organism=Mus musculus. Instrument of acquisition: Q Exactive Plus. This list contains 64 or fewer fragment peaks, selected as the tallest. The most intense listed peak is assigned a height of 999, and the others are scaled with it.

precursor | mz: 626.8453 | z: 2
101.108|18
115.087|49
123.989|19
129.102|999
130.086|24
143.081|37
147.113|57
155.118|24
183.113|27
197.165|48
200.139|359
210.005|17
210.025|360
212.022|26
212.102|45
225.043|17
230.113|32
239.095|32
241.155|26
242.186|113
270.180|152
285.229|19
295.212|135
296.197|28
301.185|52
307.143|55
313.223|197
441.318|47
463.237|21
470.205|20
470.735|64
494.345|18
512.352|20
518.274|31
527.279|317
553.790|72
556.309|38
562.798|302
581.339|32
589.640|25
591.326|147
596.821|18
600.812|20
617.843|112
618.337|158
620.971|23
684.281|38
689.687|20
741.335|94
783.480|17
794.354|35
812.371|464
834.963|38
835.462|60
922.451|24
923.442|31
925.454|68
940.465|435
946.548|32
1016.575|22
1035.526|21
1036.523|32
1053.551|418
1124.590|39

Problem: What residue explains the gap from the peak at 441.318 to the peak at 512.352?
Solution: Gap: 71.034 | Match: alanine (A) | Residue mass: 71.037

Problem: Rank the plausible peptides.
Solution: AKLKADRYC(+57.02)K [0.99]

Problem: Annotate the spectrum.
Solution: 101.11 (immonium K); 129.10 (y1-H2O); 130.09 (y1-NH3); 147.11 (y1); 183.11 (b2-NH3); 200.14 (b2); 242.19 (int(KL)); 285.23 (a3); 295.21 (b3-H2O); 296.20 (b3-NH3); 307.14 (y2); 313.22 (b3); 441.32 (b4); 470.21 (y3); 470.74 (y7++); 494.35 (b5-H2O); 512.35 (b5); 518.27 (y8-H2O++); 527.28 (y8++); 553.79 (b9++); 591.33 (y9++); 617.84 (precursor-H2O++); 618.34 (precursor-NH3++); 741.34 (y5); 783.48 (b7); 794.35 (y6-H2O); 812.37 (y6); 922.45 (y7-H2O); 923.44 (y7-NH3); 940.47 (y7); 946.55 (b8); 1036.52 (y8-NH3); 1053.55 (y8)